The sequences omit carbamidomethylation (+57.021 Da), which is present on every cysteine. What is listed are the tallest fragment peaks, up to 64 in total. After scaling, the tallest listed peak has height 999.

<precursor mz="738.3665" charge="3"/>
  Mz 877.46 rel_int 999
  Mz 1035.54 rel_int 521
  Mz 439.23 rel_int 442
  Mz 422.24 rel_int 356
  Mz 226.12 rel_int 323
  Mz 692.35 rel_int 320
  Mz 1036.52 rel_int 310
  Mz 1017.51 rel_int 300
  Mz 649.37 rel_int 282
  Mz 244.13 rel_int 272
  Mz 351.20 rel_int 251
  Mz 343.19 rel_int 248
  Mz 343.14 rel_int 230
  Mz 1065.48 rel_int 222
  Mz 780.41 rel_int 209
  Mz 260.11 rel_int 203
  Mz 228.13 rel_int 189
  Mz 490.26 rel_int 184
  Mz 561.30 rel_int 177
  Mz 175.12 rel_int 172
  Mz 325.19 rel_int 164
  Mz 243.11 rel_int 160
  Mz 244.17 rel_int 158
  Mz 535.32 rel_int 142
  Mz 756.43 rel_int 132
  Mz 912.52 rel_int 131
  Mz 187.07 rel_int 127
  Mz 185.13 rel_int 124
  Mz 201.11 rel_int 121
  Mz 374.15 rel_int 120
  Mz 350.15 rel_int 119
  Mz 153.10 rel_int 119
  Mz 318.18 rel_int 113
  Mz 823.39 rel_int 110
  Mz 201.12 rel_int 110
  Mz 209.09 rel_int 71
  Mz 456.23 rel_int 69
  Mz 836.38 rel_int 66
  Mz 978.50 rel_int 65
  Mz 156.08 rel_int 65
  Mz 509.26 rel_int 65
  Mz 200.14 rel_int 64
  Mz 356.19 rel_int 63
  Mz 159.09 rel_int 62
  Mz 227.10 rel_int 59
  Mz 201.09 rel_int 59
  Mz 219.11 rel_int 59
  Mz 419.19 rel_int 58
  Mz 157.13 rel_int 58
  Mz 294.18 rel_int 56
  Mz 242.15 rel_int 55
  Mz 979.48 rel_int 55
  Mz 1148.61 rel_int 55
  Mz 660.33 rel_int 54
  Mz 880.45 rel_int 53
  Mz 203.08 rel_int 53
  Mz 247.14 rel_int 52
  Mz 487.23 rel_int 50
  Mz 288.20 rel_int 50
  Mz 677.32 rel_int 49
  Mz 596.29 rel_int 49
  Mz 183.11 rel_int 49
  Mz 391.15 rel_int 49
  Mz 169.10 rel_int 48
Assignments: y2 +FK 294.18 | y3 +G 351.20 | y4 +A 422.24 | y5 +L 535.32 | y6 +N 649.37 | y6 2+ 325.19 | y7 +M 780.41 | y8 +P 877.46 | y8 2+ 439.23 | y9 +T 978.50 | y10 +G 1035.54 | y11 +L 1148.61 | b2 +DK 244.13 | b3 +V 343.19 | b4 +F 490.26 | b5 +A 561.30 | b6 +M 692.35 | b7 +M 823.39 | b9 +QN 1065.48 | y10-H2O 1017.51 | y10-H2O 2+ 509.26 | b2-H2O 226.12 | b2-NH3 227.10 | int(LA-CO) 157.13 | int(LA) 185.13 | int(NL-CO) 200.14 | int(AM) 203.08 | int(FA) 219.11 | int(NL) 228.13 | int(LAG) 242.15 | int(QN) 243.11 | int(VF) 247.14 | int(MQ) 260.11 | int(VFA) 318.18 | int(PMN) 343.14 | int(FAM) 350.15 | int(QNL) 356.19 | int(MQN) 374.15 | int(PMNL) 456.23 | int(MQNL) 487.23
Sequence: DKVFAMMQNLGTPMNLAGFK
Conf.: likely
Other candidates: DKVFAMMQNLGTPMNIAGFK, unlikely
The sequence fits with Ile and with Leu.
Observed mass: 2212.078 Da

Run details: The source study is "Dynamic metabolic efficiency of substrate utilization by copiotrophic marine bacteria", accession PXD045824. The study covers Alteromonas macleodii and Ruegeria pomeroyi DSS-3. Sample conditions: strain: DSS-3; material: cells; medium: acetate. enzyme=trypsin. Measured on Orbitrap Fusion.